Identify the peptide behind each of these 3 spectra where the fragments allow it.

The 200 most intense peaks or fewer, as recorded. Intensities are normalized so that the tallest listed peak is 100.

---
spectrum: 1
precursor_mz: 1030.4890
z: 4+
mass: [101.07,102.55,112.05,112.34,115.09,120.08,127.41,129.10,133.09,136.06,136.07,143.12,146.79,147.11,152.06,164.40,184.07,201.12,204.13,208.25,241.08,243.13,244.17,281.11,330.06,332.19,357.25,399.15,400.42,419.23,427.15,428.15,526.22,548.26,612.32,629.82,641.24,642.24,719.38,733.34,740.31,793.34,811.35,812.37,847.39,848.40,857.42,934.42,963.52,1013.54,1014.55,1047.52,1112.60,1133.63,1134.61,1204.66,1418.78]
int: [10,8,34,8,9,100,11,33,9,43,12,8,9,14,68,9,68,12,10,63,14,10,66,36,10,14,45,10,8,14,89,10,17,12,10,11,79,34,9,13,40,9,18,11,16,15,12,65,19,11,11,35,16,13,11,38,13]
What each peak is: 120.08 = F immonium | 934.42 = y10 | 1047.52 = y11 | 129.10 = y1-H2O | 847.39 = y9 | 1112.60 = b10 | 848.40 = y9 M+1 | 419.23 = y5 | 332.19 = y4 | 147.11 = y1 | 733.34 = y8 | 136.07 = Y immonium | 548.26 = y6 | 1014.55 = b9 M+1 | 1013.54 = b9 | 204.13 = y2 | 612.32 = b11-H2O(2+) | 101.07 = Q immonium
Hits:
- FDALDRPVVVES(ph)DSEAIQYVAGGDLETILSNGQESGAGK via the M+2 peak (0.35)
- FDALDRPVVVESDS(ph)EAIQYVAGGDLETILSNGQESGAGK via the M+2 peak (0.35)
- FDALDRPVVVESDSEAIQY(ph)VAGGDLETILSNGQESGAGK via the M+2 peak (0.10)
- FDALDRPVVVESDSEAIQYVAGGDLET(ph)ILSNGQESGAGK via the M+2 peak (0.10)
Species: Neurospora crassa
Neutral mass: 4117.927 Da (M+2 peak)

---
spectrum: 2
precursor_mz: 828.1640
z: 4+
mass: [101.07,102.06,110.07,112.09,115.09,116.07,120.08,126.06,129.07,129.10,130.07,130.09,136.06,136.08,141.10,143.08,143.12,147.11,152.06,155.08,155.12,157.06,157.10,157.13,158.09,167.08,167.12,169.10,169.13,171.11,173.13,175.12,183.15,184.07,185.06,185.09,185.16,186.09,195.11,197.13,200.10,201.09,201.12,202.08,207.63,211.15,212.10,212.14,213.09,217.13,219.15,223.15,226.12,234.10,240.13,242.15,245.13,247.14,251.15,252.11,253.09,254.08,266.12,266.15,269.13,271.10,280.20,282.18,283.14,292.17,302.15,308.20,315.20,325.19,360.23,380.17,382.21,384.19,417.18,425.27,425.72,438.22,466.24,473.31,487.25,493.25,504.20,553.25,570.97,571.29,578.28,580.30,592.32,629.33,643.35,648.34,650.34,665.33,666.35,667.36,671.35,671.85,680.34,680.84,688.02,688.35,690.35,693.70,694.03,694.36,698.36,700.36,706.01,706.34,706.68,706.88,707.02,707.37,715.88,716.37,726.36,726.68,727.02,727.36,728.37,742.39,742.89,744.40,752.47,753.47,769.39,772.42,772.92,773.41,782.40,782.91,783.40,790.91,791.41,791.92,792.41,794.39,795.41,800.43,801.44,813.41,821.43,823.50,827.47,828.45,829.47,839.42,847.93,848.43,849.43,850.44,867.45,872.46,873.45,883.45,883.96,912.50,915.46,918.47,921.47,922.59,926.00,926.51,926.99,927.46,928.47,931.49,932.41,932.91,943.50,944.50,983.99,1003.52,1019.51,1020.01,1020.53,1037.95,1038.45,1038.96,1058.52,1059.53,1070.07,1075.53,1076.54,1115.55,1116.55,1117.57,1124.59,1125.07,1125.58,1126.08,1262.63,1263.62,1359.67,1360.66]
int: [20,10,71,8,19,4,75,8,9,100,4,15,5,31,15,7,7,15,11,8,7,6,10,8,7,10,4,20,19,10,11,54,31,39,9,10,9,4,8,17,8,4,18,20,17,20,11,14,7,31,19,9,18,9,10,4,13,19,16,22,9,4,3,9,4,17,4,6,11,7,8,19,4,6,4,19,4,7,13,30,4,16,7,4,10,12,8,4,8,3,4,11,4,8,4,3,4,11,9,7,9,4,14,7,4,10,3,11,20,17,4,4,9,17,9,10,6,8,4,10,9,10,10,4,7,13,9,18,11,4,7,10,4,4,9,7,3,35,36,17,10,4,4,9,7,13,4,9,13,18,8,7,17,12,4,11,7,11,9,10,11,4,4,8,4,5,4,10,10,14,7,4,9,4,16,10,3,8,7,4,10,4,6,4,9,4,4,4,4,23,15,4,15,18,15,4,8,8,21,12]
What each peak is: 120.08 = F immonium | 110.07 = H immonium | 1115.55 = y11 | 252.11 = b3 | 1359.67 = y13 | 101.07 = Q immonium | 380.17 = b4 | 308.20 = internal-LPP | 744.40 = y7 | 943.50 = y9 | 1116.55 = y11 M+1 | 680.34 = y13(2+) | 417.18 = internal-PFGD | 493.25 = b5 | 1360.66 = y13 M+1 | 872.46 = y8 | 580.30 = b16(3+) | 283.14 = internal-PQG | 102.06 = E immonium | 944.50 = y9 M+1 | 716.37 = b14-H3PO4(2+) M+1 | 772.42 = b15-H3PO4(2+) | 487.25 = y5 | 926.51 = y18(2+) M+1 | 234.10 = b3-H2O | 1058.52 = y10 | 1262.63 = y12 | 112.09 = R-NH3 immonium | 918.47 = b17(2+) | 1003.52 = b10-H3PO4 | 1263.62 = y12 M+1 | 302.15 = internal-PFG | 680.84 = y13(2+) M+1 | 1019.51 = y28(3+) | 728.37 = y14-NH3(2+) | 282.18 = internal-ALP | 926.00 = y18(2+) | 592.32 = b6 | 715.88 = b14-H3PO4(2+) | 643.35 = y6 | 772.92 = b15-H3PO4(2+) M+1 | 650.34 = b18(3+) | 382.21 = internal-PQGV
Hits:
- GGHQIVGRES(ph)LDKALPPLPFGDAQTRPQGVS via the M+2 peak (0.90)
Theoretical neutral mass: 3306.6510 Da
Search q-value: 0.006
Species: Neurospora crassa
Neutral mass: 3308.627 Da (M+2 peak)
Stretches of unproven order: G1-H3, G7-K13, A14-P16, P27-S31

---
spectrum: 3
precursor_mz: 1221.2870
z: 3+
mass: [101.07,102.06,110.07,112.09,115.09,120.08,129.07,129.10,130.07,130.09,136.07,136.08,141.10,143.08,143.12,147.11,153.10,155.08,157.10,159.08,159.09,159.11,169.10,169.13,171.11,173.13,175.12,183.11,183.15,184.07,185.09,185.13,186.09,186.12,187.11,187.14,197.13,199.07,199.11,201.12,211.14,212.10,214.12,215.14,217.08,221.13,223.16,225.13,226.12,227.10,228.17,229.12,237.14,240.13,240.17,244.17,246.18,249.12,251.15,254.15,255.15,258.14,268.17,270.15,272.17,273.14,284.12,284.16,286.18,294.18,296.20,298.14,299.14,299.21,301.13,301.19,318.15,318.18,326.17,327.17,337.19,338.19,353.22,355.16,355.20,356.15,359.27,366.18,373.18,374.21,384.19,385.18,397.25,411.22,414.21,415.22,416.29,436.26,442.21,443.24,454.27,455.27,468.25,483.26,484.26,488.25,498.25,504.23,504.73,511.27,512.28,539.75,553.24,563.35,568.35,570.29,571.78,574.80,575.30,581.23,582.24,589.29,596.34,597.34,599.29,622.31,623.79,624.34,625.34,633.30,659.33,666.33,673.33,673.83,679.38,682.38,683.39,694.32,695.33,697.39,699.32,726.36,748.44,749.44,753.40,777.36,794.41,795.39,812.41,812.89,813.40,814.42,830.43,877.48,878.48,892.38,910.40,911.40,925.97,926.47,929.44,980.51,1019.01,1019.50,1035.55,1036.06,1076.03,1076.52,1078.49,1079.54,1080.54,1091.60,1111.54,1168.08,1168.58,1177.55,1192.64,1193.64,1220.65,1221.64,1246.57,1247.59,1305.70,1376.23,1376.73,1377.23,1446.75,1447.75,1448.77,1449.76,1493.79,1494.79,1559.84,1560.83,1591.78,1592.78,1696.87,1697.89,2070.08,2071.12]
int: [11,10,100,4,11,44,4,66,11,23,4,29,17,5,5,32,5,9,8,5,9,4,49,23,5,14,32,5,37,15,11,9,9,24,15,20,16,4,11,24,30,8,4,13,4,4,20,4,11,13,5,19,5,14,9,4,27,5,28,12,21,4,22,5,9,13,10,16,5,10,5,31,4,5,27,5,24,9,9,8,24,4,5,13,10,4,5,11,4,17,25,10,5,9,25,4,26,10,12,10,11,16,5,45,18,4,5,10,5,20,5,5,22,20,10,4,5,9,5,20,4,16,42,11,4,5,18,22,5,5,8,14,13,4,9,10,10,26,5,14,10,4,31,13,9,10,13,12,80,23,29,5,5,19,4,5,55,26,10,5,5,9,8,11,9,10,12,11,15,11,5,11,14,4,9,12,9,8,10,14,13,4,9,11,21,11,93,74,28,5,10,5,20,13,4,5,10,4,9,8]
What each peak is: 110.07 = H immonium | 1446.75 = y13 | 1447.75 = y13 M+1 | 129.10 = y1-H2O | 910.40 = b8 | 169.10 = b2-NH3 | 483.26 = b5-H3PO4 | 120.08 = F immonium | 596.34 = b6-H3PO4 | 183.15 = internal-PI-CO | 147.11 = y1 | 748.44 = y7 | 211.14 = internal-PI | 136.08 = Y immonium | 1448.77 = y13 M+2 | 251.15 = internal-HL | 301.13 = internal-YH | 246.18 = y2 | 694.32 = b6 | 416.29 = y4 | 911.40 = b8 M+1 | 384.19 = b4-H3PO4 | 414.21 = internal-IYH | 186.12 = b2 | 201.12 = internal-EV-CO | 130.09 = y1-NH3 | 268.17 = internal-PAV | 255.15 = b3-H3PO4 | 1376.73 = y25(2+) M+1 | 187.14 = internal-IT-CO | 581.23 = b5 | 563.35 = y5 | 511.27 = internal-PIYH | 223.16 = internal-HL-CO | 1559.84 = y14 | 229.12 = internal-EV | 877.48 = y8 | 623.79 = b12-H2O(2+) | 484.26 = b5-H3PO4 M+1 | 374.21 = internal-PIY | 589.29 = b11(2+) | 197.13 = internal-IT-H2O | 1078.49 = b10 | 187.11 = internal-VS | 240.13 = internal-AVS-H2O | 666.33 = a6 | 697.39 = b7-H3PO4 | 673.33 = b13-H2O(2+) | 273.14 = internal-YH-CO | 215.14 = internal-IT | 227.10 = internal-EP | 749.44 = y7 M+1 | 1246.57 = b12-H2O | 1177.55 = b11 | 199.11 = internal-EP-CO | 1377.23 = y25(2+) M+2 | 101.07 = Q immonium | 1376.23 = y25(2+) | 454.27 = internal-PAVSV | 355.20 = internal-PAVS | 284.12 = internal-DPA | 1493.79 = b15-H3PO4 | 1036.06 = y18(2+) M+1 | 102.06 = E immonium | 504.23 = b9(2+) | 699.32 = internal-PEETIE | 980.51 = b10-H3PO4 | 318.18 = internal-FGL | 186.09 = internal-GQ | 2070.08 = y18 | 326.17 = internal-VEP | 1035.55 = y18(2+) | 228.17 = y2-H2O | 286.18 = internal-VSV | 1592.78 = b15 M+1 | 504.73 = b9(2+) M+1 | 171.11 = internal-AV | 1494.79 = b15-H3PO4 M+1 | 892.38 = b8-H2O | 539.75 = b10(2+) | 695.33 = b6 M+1 | 359.27 = y3 | 1449.76 = y13 M+3 | 143.12 = internal-AV-CO | 878.48 = y8 M+1 | 415.22 = internal-SVVE | 199.07 = internal-TD-H2O | 582.24 = b5 M+1 | 258.14 = internal-AVS | 217.08 = internal-TD | 159.11 = internal-VS-CO | 356.15 = internal-PEE | 673.83 = b13-H2O(2+) M+1 | 1591.78 = b15
Hits:
- KGS(ph)EVITDPAVSVVEPIYHLPEETIEGQFGLVK via the M+1 peak (0.99)
Theoretical neutral mass: 3659.8376 Da
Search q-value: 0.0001
Species: Neurospora crassa
Neutral mass: 3660.839 Da (M+1 peak)
Stretches of unproven order: K1-G2, S3-V5, T7-D8, S12-E15, P16-H19, P21-I25, G27-Q28

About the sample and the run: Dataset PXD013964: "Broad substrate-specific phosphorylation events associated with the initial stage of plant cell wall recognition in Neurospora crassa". Source organism: Neurospora crassa. The sample: strain: FGSC 2489; genotype: wild type; medium: Vogel's salts, pre-grown on 2% sucrose; treatment: D-galacturonic acid + L-rhamnose; dose: 1 mM each; time: 2 minute; extract: IMAC phosphopeptide enrichment. Digested with trypsin. Spectrometer: Q Exactive.